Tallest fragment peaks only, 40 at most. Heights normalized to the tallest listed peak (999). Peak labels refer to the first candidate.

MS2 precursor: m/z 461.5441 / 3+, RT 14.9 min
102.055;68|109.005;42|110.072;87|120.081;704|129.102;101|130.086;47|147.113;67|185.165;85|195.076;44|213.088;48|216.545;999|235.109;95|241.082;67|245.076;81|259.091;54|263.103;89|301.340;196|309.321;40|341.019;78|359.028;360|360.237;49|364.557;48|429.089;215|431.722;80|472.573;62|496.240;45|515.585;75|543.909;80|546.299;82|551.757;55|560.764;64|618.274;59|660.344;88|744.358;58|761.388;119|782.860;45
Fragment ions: 102.055 [imm(E)], 120.081 [imm(F)], 129.102 [y1-H2O], 130.086 [y1-NH3], 147.113 [y1], 235.109 [a2], 263.103 [b2], 360.237 [y3], 431.722 [y8++], 496.240 [y9++], 546.299 [y5], 551.757 [y10-H2O++], 560.764 [y10++], 618.274 [y11++], 660.344 [y6], 744.358 [y7-NH3], 761.388 [y7]
Proposed peptide: FDEETTNGEGRK
Chance of being right: 0.99
PTMs: none; Chemical formula: C56H87N17O24; Theoretical neutral mass: 1381.6110 Da; Matched intensity: 41%; Bond coverage: 9 of 11; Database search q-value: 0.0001; Measured neutral mass: 1381.610 Da; Order not shown by the fragments: G8-E9, G10-R11

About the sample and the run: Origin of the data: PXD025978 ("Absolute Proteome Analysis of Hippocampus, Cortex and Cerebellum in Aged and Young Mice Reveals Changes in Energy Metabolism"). Sample species: Mus musculus. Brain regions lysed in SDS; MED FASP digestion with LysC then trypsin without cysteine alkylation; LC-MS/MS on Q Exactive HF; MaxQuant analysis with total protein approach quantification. The sample: strain: C57BL/10J; extract: SDS lysate, MED FASP LysC and trypsin digest. Proteolysis: trypsin. Spectra were recorded on Q Exactive HF using HCD fragmentation.